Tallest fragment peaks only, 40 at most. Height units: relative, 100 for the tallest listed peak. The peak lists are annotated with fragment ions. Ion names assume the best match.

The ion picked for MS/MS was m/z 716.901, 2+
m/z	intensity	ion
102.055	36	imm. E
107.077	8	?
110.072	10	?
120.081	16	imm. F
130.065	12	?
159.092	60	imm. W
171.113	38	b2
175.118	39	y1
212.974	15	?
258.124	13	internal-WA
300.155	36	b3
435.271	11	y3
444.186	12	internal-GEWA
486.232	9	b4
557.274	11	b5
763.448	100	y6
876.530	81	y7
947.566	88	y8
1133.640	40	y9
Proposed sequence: LGEWAISQLFLR (99%)
Chemical formula: C68H105N17O17 | Cleavages seen: 7 of 11 | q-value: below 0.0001 | Observed mass: 1431.787 Da

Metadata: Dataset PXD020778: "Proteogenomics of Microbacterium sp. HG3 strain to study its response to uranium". The sample comes from Microbacterium sp. Experimental condition: strain: HG3. Protease for the digest: trypsin. Data acquired on Q Exactive HF.